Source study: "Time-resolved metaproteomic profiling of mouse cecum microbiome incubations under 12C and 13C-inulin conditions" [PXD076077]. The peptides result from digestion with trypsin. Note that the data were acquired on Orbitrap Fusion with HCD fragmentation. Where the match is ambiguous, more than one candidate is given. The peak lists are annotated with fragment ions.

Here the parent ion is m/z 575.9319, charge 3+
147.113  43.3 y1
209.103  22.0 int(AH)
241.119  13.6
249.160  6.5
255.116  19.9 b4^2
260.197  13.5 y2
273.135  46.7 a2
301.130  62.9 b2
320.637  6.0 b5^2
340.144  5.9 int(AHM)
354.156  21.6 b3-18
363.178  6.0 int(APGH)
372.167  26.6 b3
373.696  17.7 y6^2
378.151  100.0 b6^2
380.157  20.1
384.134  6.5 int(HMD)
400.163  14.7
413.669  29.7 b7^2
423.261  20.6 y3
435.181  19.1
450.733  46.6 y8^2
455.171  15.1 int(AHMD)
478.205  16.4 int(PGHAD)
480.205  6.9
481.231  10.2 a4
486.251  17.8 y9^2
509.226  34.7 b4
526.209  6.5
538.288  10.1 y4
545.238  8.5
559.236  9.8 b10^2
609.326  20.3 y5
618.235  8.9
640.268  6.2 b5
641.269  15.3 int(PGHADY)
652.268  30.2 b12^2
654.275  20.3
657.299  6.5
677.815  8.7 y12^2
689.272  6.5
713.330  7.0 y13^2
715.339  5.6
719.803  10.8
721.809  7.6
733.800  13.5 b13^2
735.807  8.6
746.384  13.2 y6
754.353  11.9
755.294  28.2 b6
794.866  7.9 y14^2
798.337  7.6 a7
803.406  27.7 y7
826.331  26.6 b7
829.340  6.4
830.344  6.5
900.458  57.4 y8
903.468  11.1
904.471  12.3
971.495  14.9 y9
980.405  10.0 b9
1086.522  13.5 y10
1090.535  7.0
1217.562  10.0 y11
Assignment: HYAHMDAPGHADYIK - confident, 99%
PTMs: none
Chemical formula: C77H108N22O22S
Mass error: +0.5 ppm
Explained intensity: 80%
Bonds covered: 14 of 14
Residues the ladder does not order: none